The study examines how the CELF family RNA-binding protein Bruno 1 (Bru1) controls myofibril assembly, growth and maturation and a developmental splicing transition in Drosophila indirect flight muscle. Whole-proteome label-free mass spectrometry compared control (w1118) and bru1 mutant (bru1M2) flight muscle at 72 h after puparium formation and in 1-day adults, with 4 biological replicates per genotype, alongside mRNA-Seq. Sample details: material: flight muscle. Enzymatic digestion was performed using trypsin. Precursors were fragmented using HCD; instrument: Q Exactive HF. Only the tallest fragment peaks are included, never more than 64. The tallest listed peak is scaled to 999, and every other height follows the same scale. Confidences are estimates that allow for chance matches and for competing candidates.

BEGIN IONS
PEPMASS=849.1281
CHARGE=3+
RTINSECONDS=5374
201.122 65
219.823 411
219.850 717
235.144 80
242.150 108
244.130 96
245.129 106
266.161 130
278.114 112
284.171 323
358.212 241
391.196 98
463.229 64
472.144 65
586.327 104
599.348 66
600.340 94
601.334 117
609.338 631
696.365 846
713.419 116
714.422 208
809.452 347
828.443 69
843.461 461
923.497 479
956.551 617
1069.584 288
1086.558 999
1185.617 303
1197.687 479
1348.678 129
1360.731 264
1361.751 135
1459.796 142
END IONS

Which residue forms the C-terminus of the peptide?
K (lysine).

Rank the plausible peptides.
1) KDPFILEILQYVYNISPEVHK - 0.99

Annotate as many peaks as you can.
internal-IS 201.12, internal-LQ 242.15, b2 244.13, internal-PF 245.13, y2-H2O 266.16, internal-YN 278.11, y2 284.17, internal-PFI 358.21, internal-QYV 391.20, internal-PEVH 463.23, b10^2 599.35, internal-PFILE 600.34, b5 601.33, y5 609.34, y6 696.37, internal-PFILEI 713.42, b6 714.42, y7 809.45, b7 843.46, y8 923.50, b8 956.55, y9 1086.56, y10 1185.62, b10 1197.69, y11 1348.68, b11 1360.73, b12 1459.80

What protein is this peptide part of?
V-type proton ATPase subunit G (Vha13, Q9XZH6), residues 92 to 112.